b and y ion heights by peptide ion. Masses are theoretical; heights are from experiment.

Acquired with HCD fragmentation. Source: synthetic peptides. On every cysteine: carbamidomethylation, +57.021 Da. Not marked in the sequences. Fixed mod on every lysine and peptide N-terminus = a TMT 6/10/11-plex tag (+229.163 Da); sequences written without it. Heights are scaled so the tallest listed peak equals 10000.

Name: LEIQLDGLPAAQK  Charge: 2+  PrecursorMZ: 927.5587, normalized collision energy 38
BEGIN PEAKS
343.254; 5298 <b1>
376.276; 5698 <y1>
472.297; 10000 <b2>
504.334; 2700 <y2>
575.371; 2200 <y3>
585.381; 3101 <b3>
646.409; 400 <y4>
713.440; 3201 <b4>
743.461; 7300 <y5>
826.524; 900 <b5>
856.545; 300 <y6>
941.551; 2400 <b6>
998.572; 1899 <b7>
1028.594; 700 <y8>
1111.656; 1400 <b8>
1141.678; 400 <y9>
1269.736; 200 <y10>
1279.746; 100 <b10>
END PEAKS

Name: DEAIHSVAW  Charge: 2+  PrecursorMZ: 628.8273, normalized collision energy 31
BEGIN PEAKS
205.097; 600 <y1>
276.134; 900 <y2>
345.197; 200 <b1>
398.214; 6201 <b5^2>
441.730; 10000 <b6^2>
474.240; 300 <b2>
491.264; 1801 <b7^2>
526.782; 3401 <b8^2>
545.277; 2100 <b3>
599.294; 300 <y5>
658.361; 6899 <b4>
795.420; 1200 <b5>
882.452; 500 <b6>
END PEAKS

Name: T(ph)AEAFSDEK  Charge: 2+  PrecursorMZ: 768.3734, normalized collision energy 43
BEGIN PEAKS
376.276; 8398 <y1>
411.184; 2300 <b1>
482.221; 200 <b2>
505.318; 10000 <y2>
611.264; 600 <b3>
620.345; 2100 <y3>
682.301; 300 <b4>
707.377; 3201 <y4>
854.446; 1801 <y5>
925.483; 1500 <y6>
1054.525; 400 <y7>
1125.562; 700 <y8>
END PEAKS

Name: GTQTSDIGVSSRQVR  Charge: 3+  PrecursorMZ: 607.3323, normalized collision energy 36
BEGIN PEAKS
175.119; 2000 <y1>
274.187; 200 <y2>
287.192; 200 <b1>
323.193; 200 <y5^2>
366.709; 100 <y6^2>
388.239; 400 <b2>
402.246; 400 <y3>
416.243; 200 <y7^2>
444.754; 400 <y8^2>
501.296; 10000 <y9^2>
516.298; 1200 <b3>
558.810; 200 <y10^2>
602.326; 300 <y11^2>
617.346; 500 <b4>
652.849; 300 <y12^2>
704.378; 400 <b5>
709.875; 400 <b12^2>
716.879; 200 <y13^2>
732.411; 300 <y6>
767.403; 300 <y14^2>
773.905; 500 <b13^2>
819.405; 7202 <b6>
823.439; 1100 <b14^2>
888.501; 300 <y8>
932.489; 400 <b7>
989.510; 1100 <b8>
1001.585; 300 <y9>
1088.578; 100 <b9>
END PEAKS

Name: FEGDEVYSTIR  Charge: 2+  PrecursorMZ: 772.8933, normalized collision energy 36
BEGIN PEAKS
175.119; 10000 <y1>
288.203; 1200 <y2>
377.239; 2200 <b1>
389.251; 500 <y3>
476.283; 600 <y4>
506.281; 2000 <b2>
563.303; 400 <b3>
639.346; 700 <y5>
678.330; 3799 <b4>
738.414; 1300 <y6>
807.372; 4500 <b5>
867.457; 3000 <y7>
906.441; 3601 <b6>
1039.505; 1200 <y9>
1069.504; 800 <b7>
1156.536; 300 <b8>
1168.548; 1100 <y10>
1370.668; 500 <b10>
END PEAKS

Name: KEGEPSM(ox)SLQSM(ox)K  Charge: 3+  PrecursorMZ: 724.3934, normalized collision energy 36
BEGIN PEAKS
294.218; 645 <b1^2>
358.739; 2581 <b2^2>
376.276; 4517 <y1>
387.250; 1290 <b3^2>
451.771; 10000 <b4^2>
500.297; 2581 <b5^2>
523.311; 1613 <y2>
543.813; 5161 <b6^2>
587.428; 968 <b1>
610.343; 5161 <y3>
617.331; 2581 <b7^2>
635.323; 323 <y9^2>
660.847; 4517 <b8^2>
716.471; 968 <b2>
717.389; 2903 <b9^2>
738.402; 3547 <y4>
773.492; 645 <b3>
781.418; 2258 <b10^2>
824.934; 645 <b11^2>
851.486; 1290 <y5>
902.535; 6450 <b4>
938.518; 1290 <y6>
1086.620; 1290 <b6>
1233.655; 323 <b7>
END PEAKS

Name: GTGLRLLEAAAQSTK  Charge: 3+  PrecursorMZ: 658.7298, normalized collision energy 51
BEGIN PEAKS
287.192; 2467 <b1>
357.727; 3506 <b5^2>
376.276; 8569 <y1>
388.239; 2727 <b2>
414.269; 649 <b6^2>
445.261; 10000 <b3>
470.811; 649 <b7^2>
477.323; 3247 <y2>
535.332; 2467 <b8^2>
558.345; 5586 <b4>
564.355; 3635 <y3>
570.851; 1818 <b9^2>
606.369; 909 <b10^2>
692.414; 1039 <y4>
705.917; 260 <b12^2>
714.446; 649 <b5>
763.451; 519 <y5>
905.525; 390 <y7>
1069.657; 779 <b8>
1140.694; 390 <b9>
END PEAKS

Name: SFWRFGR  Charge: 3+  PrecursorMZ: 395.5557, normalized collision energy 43
BEGIN PEAKS
175.119; 6802 <y1>
232.140; 3501 <y2>
317.202; 10000 <b1>
361.198; 1500 <y5^2>
379.209; 6401 <y3>
403.729; 700 <b4^2>
434.732; 800 <y6^2>
464.271; 4399 <b2>
650.350; 400 <b3>
END PEAKS

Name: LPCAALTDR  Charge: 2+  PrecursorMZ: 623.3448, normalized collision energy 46
BEGIN PEAKS
175.119; 10000 <y1>
290.146; 800 <y2>
343.254; 4299 <b1>
391.194; 600 <y3>
440.307; 300 <b2>
504.278; 400 <y4>
575.315; 600 <y5>
600.338; 1500 <b3>
646.352; 1000 <y6>
671.375; 2000 <b4>
742.412; 1400 <b5>
806.383; 900 <y7>
903.435; 2600 <y8>
END PEAKS

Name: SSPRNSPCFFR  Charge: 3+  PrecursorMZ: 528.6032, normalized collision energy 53
BEGIN PEAKS
175.119; 10000 <y1>
317.202; 5098 <b1>
322.187; 1100 <y2>
329.198; 1400 <b4^2>
386.219; 2600 <b5^2>
404.234; 7598 <b2>
429.735; 2300 <b6^2>
469.256; 1100 <y3>
501.287; 200 <b3>
542.261; 300 <y8^2>
558.277; 200 <b8^2>
629.286; 1300 <y4>
726.339; 1200 <y5>
813.371; 500 <y6>
927.414; 400 <y7>
END PEAKS

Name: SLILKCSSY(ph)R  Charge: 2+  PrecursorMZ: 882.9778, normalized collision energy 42
BEGIN PEAKS
175.119; 4500 <y1>
317.202; 9502 <b1>
418.149; 900 <y2>
430.286; 10000 <b2>
505.181; 800 <y3>
507.360; 1100 <b5^2>
543.370; 7598 <b3>
587.375; 400 <b6^2>
592.213; 1500 <y4>
611.796; 400 <y7^2>
630.891; 600 <b7^2>
656.454; 3501 <b4>
674.407; 300 <b8^2>
752.243; 1100 <y5>
1013.712; 500 <b5>
1109.501; 400 <y6>
1222.585; 600 <y7>
1448.753; 300 <y9>
END PEAKS

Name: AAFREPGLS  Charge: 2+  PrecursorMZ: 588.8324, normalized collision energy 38
BEGIN PEAKS
106.050; 476 <y1>
219.134; 2620 <y2>
301.207; 4644 <b1>
338.211; 7856 <b4^2>
372.244; 4167 <b2>
373.208; 6191 <y4>
402.732; 10000 <b5^2>
479.769; 4285 <b7^2>
519.313; 3691 <b3>
536.311; 6904 <b8^2>
805.420; 1786 <y7>
876.457; 3215 <y8>
958.531; 1190 <b7>
END PEAKS

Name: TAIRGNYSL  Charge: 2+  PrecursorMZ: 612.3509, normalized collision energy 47
BEGIN PEAKS
132.102; 1801 <y1>
219.134; 1700 <y2>
331.218; 3601 <b1>
336.224; 800 <b4^2>
364.734; 300 <b5^2>
382.197; 200 <y3>
402.255; 10000 <b2>
421.756; 400 <b6^2>
503.288; 200 <b7^2>
515.339; 5498 <b3>
546.804; 300 <b8^2>
709.363; 600 <y6>
728.462; 400 <b5>
822.447; 600 <y7>
893.484; 700 <y8>
END PEAKS

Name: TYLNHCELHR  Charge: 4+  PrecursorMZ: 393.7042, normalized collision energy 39
BEGIN PEAKS
156.593; 1200 <y2^2>
175.119; 7002 <y1>
213.135; 500 <y3^2>
284.470; 200 <y6^3>
312.178; 5400 <y2>
331.218; 10000 <b1>
357.671; 300 <y5^2>
425.262; 2000 <y3>
426.201; 900 <y6^2>
429.737; 900 <b5^2>
483.222; 100 <y7^2>
494.281; 5801 <b2>
554.305; 1400 <y4>
607.365; 1100 <b3>
714.335; 2600 <y5>
721.408; 1400 <b4>
851.394; 200 <y6>
END PEAKS